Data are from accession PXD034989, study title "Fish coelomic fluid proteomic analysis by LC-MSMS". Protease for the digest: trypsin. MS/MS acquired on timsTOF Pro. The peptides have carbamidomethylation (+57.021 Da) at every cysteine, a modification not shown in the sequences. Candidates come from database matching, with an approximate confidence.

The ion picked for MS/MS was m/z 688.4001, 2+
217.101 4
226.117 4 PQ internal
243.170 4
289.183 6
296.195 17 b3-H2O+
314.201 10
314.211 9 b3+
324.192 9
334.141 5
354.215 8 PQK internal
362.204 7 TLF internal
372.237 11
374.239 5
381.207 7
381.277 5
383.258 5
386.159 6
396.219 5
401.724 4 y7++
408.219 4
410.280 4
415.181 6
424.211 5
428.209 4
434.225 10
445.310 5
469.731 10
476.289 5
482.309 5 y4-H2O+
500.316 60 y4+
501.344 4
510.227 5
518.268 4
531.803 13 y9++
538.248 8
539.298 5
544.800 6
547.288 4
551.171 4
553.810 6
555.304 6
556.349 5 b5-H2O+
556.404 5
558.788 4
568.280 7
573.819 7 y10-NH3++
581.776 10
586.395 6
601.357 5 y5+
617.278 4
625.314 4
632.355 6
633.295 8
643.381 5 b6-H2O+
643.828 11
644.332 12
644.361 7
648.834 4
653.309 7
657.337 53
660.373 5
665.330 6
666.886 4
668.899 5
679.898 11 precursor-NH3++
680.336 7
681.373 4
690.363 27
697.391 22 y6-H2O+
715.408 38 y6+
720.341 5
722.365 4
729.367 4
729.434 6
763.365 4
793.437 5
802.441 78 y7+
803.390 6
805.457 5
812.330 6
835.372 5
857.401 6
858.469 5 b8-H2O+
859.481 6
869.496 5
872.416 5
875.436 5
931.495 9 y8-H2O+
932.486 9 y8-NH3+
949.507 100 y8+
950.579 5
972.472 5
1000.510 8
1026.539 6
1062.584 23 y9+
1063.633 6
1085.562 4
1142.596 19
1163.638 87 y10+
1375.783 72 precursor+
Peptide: IVTLFSNTPQKK, probability 0.50 or LVTLFSNTPQKK, probability 0.50
The sequence fits with Ile and with Leu.